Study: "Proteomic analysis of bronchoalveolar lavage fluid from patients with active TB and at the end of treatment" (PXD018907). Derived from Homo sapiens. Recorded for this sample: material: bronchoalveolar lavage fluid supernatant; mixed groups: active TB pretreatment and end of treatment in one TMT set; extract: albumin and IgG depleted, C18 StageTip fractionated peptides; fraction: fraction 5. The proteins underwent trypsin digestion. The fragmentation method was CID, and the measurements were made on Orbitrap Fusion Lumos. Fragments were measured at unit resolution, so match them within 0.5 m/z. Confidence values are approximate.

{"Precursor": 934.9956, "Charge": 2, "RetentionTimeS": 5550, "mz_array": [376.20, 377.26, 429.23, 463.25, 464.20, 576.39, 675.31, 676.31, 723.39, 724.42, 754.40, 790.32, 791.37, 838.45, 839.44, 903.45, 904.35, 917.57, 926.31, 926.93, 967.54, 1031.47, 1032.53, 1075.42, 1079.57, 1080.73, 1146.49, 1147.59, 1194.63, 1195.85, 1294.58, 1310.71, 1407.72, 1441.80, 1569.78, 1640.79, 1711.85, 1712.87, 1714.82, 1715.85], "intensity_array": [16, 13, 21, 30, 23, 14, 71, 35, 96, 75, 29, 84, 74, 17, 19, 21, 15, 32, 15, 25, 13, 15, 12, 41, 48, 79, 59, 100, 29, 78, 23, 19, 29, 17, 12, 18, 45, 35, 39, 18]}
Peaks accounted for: 376.20 is y1+ +K[+229.1629], 463.25 is y2+ +S, 576.39 is y3+ +L, 723.39 is y4+ +F, 838.45 is y5+ +D, 1079.57 is y7+ +LQ, 1194.63 is y8+ +D, 429.23 is b2+ +[+229.1629]-AQ, 675.31 is b4+ +MD, 790.32 is b5+ +D, 903.45 is b6+ +L, 1031.47 is b7+ +Q, 1146.49 is b8+ +D, 926.93 is prec-NH3++, 676.31 is b4+ M+1, 904.35 is b6+ M+1, 1032.53 is b7+ M+1
Peptide call: [+229.1629]-AQMDDLQDFLSK[+229.1629] - 99%
Modified residues: a TMT 6/10/11-plex tag on the N-terminus and a TMT 6/10/11-plex tag on K12
Formula: C76[13C]8H135N17[15N]2O26S
Theoretical neutral mass: 1867.9755 Da
Error: +0.6 ppm
Share of listed intensity explained: 42%
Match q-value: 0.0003
Protein: Inter-alpha-trypsin inhibitor heavy chain H2 (ITIH2, P19823)
Measured neutral mass: 1867.977 Da
Cleavage: one end was not made by the enzyme
Order not shown by the fragments: A1-Q2, M3-D4